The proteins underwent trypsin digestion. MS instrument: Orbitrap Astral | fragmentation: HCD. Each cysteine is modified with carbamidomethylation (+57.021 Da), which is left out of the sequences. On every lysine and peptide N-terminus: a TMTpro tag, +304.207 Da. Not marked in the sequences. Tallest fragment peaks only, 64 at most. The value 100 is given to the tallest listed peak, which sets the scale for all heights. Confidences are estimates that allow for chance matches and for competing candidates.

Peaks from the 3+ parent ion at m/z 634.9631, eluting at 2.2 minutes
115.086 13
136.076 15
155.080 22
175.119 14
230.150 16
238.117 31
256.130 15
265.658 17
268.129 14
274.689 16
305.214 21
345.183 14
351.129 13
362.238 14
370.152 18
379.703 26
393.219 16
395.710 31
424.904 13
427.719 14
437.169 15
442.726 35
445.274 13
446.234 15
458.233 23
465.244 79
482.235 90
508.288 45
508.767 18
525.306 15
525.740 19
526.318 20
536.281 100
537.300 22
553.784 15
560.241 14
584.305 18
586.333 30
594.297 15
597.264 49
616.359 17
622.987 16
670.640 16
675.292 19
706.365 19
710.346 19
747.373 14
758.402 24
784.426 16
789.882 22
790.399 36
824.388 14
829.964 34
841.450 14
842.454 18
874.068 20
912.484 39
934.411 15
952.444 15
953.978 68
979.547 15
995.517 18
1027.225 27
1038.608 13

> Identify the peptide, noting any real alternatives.
CAPGTCQNLDGSYR (99%)

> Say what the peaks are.
imm Y	136.076
y1	175.119
internal PGT-H2O	238.117
internal PGT	256.130
tag ion	305.214
b1	465.244
y4	482.235
a2	508.288
b2	536.281
y5	597.264
y12-H2O++	675.292
y6	710.346
y7	824.388
y8	952.444

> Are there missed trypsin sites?
Missed sites: 0.

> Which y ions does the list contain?
y1, y4, y5, y6, y7 and y8.

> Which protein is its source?
Fibrillin-1 (FBN1, P35555), residues 1984 to 1997.